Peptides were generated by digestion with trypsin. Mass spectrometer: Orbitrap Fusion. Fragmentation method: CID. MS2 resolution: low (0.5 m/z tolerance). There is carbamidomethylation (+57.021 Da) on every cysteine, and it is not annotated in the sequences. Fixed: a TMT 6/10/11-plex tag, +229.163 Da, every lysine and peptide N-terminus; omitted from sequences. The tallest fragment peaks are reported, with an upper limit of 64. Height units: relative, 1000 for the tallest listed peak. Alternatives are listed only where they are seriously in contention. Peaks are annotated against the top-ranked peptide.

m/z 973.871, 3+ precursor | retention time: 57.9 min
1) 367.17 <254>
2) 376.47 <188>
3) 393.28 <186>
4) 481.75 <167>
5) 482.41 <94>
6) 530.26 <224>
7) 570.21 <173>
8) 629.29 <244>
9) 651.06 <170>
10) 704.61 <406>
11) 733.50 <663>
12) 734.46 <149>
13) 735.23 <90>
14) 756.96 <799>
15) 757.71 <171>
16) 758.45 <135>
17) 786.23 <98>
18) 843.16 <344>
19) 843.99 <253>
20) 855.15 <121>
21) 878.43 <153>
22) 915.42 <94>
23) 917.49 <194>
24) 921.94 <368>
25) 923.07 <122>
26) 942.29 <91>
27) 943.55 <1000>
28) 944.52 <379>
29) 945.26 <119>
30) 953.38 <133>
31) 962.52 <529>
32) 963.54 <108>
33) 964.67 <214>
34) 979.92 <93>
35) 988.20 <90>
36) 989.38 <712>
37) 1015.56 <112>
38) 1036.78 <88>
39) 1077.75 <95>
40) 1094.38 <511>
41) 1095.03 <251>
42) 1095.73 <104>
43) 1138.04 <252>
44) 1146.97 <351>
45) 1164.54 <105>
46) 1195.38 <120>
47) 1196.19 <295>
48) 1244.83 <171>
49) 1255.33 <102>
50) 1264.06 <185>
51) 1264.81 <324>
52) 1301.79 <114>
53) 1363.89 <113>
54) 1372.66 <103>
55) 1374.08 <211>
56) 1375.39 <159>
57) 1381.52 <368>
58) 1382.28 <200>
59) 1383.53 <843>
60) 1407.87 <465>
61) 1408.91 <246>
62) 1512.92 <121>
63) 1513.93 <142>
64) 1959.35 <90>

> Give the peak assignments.
367.17 = y(2)++ | 376.47 = y(1) | 393.28 = b(1) | 481.75 = y(4)++ | 530.26 = b(2) | 629.29 = b(3) | 651.06 = b(7)++ | 704.61 = y(9)++ | 733.50 = y(2) | 734.46 = y(2) 13C | 756.96 = b(9)++ | 843.16 = y(17)+++ | 878.43 = b(12)++ | 915.42 = a(6) | 921.94 = b(13)++ | 943.55 = b(6) | 944.52 = b(6) 13C | 962.52 = y(4) | 963.54 = y(4) 13C | 979.92 = b(14)++ or y(12)-H2O++ | 989.38 = y(12)++ | 1036.78 = b(15)++ | 1077.75 = y(5) | 1094.38 = b(16)++ | 1164.54 = y(6) | 1255.33 = y(17)-H2O++ | 1407.87 = y(9) | 1408.91 = y(9) 13C | 1512.92 = b(9) | 1513.93 = b(9) 13C

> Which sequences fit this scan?
YHVQADKPDSGVSDNDKK
Match confidence: secure

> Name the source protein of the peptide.
WSKP1 protein (PAPYR_6007, A0ABQ8UGE2), residues 74 to 91.

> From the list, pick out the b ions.
b1, b2, b3, b6, b7, b9, b12, b13, b15 and b16.